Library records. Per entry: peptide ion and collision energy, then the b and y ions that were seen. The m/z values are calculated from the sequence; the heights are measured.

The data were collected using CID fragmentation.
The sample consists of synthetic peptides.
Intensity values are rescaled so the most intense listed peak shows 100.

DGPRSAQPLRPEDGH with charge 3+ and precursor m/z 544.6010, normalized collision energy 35
	156.077   4 (y1)
	173.056   1 (b2)
	213.098   25 (y2)
	257.124   1 (b5(2+))
	270.108   1 (b3)
	277.614   1 (y5(2+))
	292.643   1 (b6(2+))
	328.125   4 (y3)
	356.672   2 (b7(2+))
	405.199   2 (b8(2+))
	426.210   4 (b4)
	457.168   1 (y4)
	460.733   9 (y8(2+))
	461.741   2 (b9(2+))
	513.242   4 (b5)
	524.762   6 (y9(2+))
	539.791   1 (b10(2+))
	554.221   9 (y5)
	560.281   1 (y10(2+))
	584.279   2 (b6)
	588.318   1 (b11(2+))
	652.839   100 (b12(2+))
	681.847   52 (y12(2+))
	712.337   10 (b7)
	730.374   9 (y13(2+))
	758.884   1 (y14(2+))
	823.406   1 (y7)
	920.458   6 (y8)
	922.474   2 (b9)
	1078.575   1 (b10)
	1119.554   1 (y10)
	1206.586   1 (y11)

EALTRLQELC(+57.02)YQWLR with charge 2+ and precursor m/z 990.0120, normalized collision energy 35
	288.203   1 (y2)
	314.171   1 (b3)
	415.219   1 (b4)
	471.256   1 (b8(2+))
	474.282   5 (y3)
	571.320   7 (b5)
	584.284   1 (y8(2+))
	602.341   5 (y4)
	607.814   1 (b10(2+))
	648.314   1 (y9(2+))
	684.404   3 (b6)
	689.345   2 (b11(2+))
	704.856   1 (y10(2+))
	753.375   1 (b12(2+))
	765.404   10 (y5)
	782.906   5 (y11(2+))
	812.462   11 (b7)
	833.430   3 (y12(2+))
	846.414   10 (b13(2+))
	889.972   4 (y13(2+))
	902.956   4 (b14(2+))
	925.435   100 (y6)
	925.491   100 (y14(2+))
	941.505   35 (b8)
	1038.519   38 (y7)
	1054.589   10 (b9)
	1167.562   19 (y8)
	1214.620   8 (b10)
	1295.620   17 (y9)
	1377.683   7 (b11)
	1408.704   21 (y10)
	1505.742   13 (b12)
	1564.805   1 (y11)
	1665.853   1 (y12)
	1691.821   5 (b13)
	1778.937   2 (y13)
	1804.905   14 (b14)

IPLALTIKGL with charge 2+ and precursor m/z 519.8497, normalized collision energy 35
	189.123   4 (y2)
	211.144   10 (b2)
	266.179   1 (y5(2+))
	317.218   8 (y3)
	322.721   1 (y6(2+))
	324.228   4 (b3)
	358.239   1 (y7(2+))
	395.265   12 (b4)
	414.781   2 (y8(2+))
	425.792   1 (b8(2+))
	430.302   5 (y4)
	454.302   8 (b9(2+))
	463.308   100 (y9(2+))
	508.349   7 (b5)
	531.350   12 (y5)
	609.397   5 (b6)
	644.434   18 (y6)
	715.471   20 (y7)
	722.481   6 (b7)
	828.555   18 (y8)
	850.576   6 (b8)
	907.598   2 (b9)
	925.608   9 (y9)

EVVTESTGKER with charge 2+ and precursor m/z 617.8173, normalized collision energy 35
	175.119   2 (y1)
	229.118   15 (b2)
	304.162   6 (y2)
	328.187   4 (b3)
	339.182   3 (y6(2+))
	403.704   5 (y7(2+))
	429.234   4 (b4)
	432.257   6 (y3)
	454.228   37 (y8(2+))
	466.240   1 (b9(2+))
	489.278   20 (y4)
	503.762   100 (y9(2+))
	530.761   1 (b10(2+))
	553.296   17 (y10(2+))
	558.277   5 (b5)
	590.326   24 (y5)
	645.309   1 (b6)
	677.358   52 (y6)
	746.357   1 (b7)
	803.378   1 (b8)
	806.400   30 (y7)
	907.448   59 (y8)
	931.473   2 (b9)
	1006.516   20 (y9)
	1060.516   5 (b10)

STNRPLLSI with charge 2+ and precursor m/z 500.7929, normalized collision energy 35
	189.087   3 (b2)
	219.134   47 (y2)
	303.130   1 (b3)
	332.218   8 (y3)
	335.188   1 (b6(2+))
	391.730   9 (b7(2+))
	406.753   1 (y7(2+))
	435.246   100 (b8(2+))
	445.302   1 (y4)
	457.277   1 (y8(2+))
	459.231   20 (b4)
	542.355   19 (y5)
	556.284   1 (b5)
	669.368   18 (b6)
	698.456   2 (y6)
	782.452   96 (b7)
	812.499   12 (y7)
	869.484   22 (b8)
	913.547   1 (y8)

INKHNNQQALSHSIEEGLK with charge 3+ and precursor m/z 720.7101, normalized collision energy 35
	223.634   1 (y4(2+))
	228.134   2 (b2)
	247.148   1 (b4(2+))
	260.197   1 (y2)
	304.169   1 (b5(2+))
	317.218   7 (y3)
	356.229   4 (b3)
	361.191   1 (b6(2+))
	388.213   1 (y7(2+))
	425.220   1 (b7(2+))
	446.261   8 (y4)
	456.743   6 (y8(2+))
	489.249   2 (b8(2+))
	493.288   2 (b4)
	500.259   6 (y9(2+))
	524.768   4 (b9(2+))
	556.801   5 (y10(2+))
	575.304   5 (y5)
	581.310   6 (b10(2+))
	592.320   4 (y11(2+))
	607.331   6 (b5)
	624.826   7 (b11(2+))
	656.349   7 (y12(2+))
	688.388   14 (y6)
	693.355   15 (b12(2+))
	720.378   1 (y13(2+))
	736.871   4 (b13(2+))
	775.420   16 (y7)
	777.400   9 (y14(2+))
	793.413   2 (b14(2+))
	834.421   33 (y15(2+))
	849.433   6 (b7)
	857.935   13 (b15(2+))
	902.950   100 (y16(2+))
	912.479   16 (y8)
	922.456   13 (b16(2+))
	950.967   12 (b17(2+))
	966.998   8 (y17(2+))
	977.491   2 (b8)
	999.511   22 (y9)
	1007.509   15 (b18(2+))
	1048.528   2 (b9)
	1112.595   6 (y10)
	1161.612   2 (b10)
	1183.632   4 (y11)
	1248.644   2 (b11)
	1311.690   1 (y12)
	1439.749   1 (y13)
	1553.792   1 (y14)
	1900.926   1 (b17)